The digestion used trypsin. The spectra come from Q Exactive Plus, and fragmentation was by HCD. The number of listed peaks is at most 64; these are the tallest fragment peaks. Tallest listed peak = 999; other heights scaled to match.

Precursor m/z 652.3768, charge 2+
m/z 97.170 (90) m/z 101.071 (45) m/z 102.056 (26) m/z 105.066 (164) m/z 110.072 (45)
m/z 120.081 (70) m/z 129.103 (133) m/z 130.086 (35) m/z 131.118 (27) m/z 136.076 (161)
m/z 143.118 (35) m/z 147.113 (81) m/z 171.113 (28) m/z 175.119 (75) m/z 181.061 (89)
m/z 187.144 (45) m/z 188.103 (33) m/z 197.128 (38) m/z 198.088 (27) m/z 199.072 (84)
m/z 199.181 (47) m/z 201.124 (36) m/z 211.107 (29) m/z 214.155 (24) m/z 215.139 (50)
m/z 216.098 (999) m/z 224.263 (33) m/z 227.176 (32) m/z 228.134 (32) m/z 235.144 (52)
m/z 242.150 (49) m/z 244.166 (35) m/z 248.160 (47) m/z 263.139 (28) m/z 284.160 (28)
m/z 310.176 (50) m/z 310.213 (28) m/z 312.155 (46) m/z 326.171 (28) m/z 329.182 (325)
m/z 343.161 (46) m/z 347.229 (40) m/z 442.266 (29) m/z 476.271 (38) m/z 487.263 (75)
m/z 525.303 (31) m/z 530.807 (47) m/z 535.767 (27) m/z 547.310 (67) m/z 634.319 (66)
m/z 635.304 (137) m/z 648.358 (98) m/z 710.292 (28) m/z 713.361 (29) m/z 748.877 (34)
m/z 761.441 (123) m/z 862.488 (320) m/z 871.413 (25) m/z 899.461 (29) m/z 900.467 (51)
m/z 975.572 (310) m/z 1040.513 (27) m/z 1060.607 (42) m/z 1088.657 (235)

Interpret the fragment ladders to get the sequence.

For the precursor at m/z 652.3768 in charge state 2+, the neutral mass is 1302.739 Da.

We read the y series from the C-terminus, starting from water plus a proton (19.018):
y1 147.113: +128.095 = K
y2 248.160: +101.047 = T
y3 347.229: +99.069 = V
y4 476.271: +129.042 = E
y5 547.310: +71.039 = A
y6 648.358: +101.048 = T
y7 761.441: +113.083 = L/I
y8 862.488: +101.047 = T
y9 975.572: +113.084 = L/I
y10 1088.657: +113.085 = L/I
Intact peptide (MH+) less the final y ion: 215.09 = a gap consistent with N + T, or Q + S

Reading from the N-terminal end, the b series starts at a proton (1.007):
b2 216.098: +215.091 = a gap consistent with N + T, or Q + S
b3 329.182: +113.084 = L/I
b4 442.266: +113.084 = L/I

Putting the steps together: [215.091]LLTLTAEVTK. This is not a full sequence. L is written for L/I.

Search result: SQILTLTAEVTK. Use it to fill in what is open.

SQ accounts for the 215.091 gap (calc. 215.091).
Peptide mass: 1302.739 Da (calculated).

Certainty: 99%
Assignments: 216.10: b2, 329.18: b3, 862.49: y8, 975.57: y9, 1088.66: y10, 129.10: y1-H2O, 761.44: y7, 648.36: y6, 199.07: b2-NH3, 147.11: y1, 547.31: y5, 215.14: internal LT, 242.15: internal QI, 199.18: internal IL-CO, 248.16: y2, 312.16: b3-NH3, 101.07: immonium Q, 187.14: internal LT-CO, 347.23: y3, 197.13: internal LT-H2O, 476.27: y4, 201.12: internal VT, 130.09: y1-NH3, 188.10: a2, 227.18: internal IL, 525.30: b5-H2O, 442.27: b4, 198.09: b2-H2O, 102.06: immonium E, 214.16: internal QI-CO